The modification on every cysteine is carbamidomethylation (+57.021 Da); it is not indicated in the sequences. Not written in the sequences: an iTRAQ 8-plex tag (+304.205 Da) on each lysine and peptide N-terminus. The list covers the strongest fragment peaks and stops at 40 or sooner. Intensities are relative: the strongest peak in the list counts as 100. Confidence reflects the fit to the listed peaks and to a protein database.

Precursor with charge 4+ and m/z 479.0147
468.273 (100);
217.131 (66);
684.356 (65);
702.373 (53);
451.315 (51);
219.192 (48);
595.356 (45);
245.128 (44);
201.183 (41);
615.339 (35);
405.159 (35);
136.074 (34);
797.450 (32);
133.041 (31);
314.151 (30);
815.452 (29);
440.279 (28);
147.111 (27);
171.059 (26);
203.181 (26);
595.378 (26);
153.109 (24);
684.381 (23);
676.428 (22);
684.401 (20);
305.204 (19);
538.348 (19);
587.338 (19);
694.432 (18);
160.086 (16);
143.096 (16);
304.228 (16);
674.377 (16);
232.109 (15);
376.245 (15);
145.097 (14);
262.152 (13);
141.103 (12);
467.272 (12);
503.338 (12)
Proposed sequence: YFSLPFCVGSK
Confidence in the match: 0.99
Also possible: none
PTMs: only the fixed ones | Molecular formula: C76[13C]14H137N19[15N]2O22S | Monoisotopic mass: 1912.0378 Da | Precursor error: -4.2 ppm | Source protein: Transmembrane 9 superfamily member 3 (Tm9sf3, Q9ET30) | Protein positions: 58-68 | Protein's organism: Mus musculus | Neutral mass: 1912.030 Da | Order not fixed by the main ion series: P5-C7
Peak assignments: imm(C(cam)) 133.041; imm(Y) 136.074; PF-28 internal 217.131; PF internal 245.128; PFC internal 405.159; a1 440.279; y1 451.315; b1 468.273; y2 538.348; a2 587.338; y3 595.378; b2 615.339; a3 674.377; y4-18 676.428; b3-18 684.356; y4 694.432; b3 702.373; b4-18 797.450; b4 815.452

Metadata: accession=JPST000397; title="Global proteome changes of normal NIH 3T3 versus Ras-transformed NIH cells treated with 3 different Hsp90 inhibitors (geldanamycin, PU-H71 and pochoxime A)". The analysed material came from Mus musculus. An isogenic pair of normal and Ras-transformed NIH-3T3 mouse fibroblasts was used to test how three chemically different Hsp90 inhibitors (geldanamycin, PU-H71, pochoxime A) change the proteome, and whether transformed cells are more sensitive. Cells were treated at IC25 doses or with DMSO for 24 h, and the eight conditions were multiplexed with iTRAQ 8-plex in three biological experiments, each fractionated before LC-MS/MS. Sample conditions: material: cultured fibroblast cells; time: 24 h treatment; medium: DMEM with 10% fetal bovine serum; mixed in run: normal NIH-3T3 and Ras-transformed NIH-3T3 cells treated with vehicle (DMSO), geldanamycin, PU-H71 or pochoxime A. Cleaved with trypsin. MS used: TripleTOF 5600.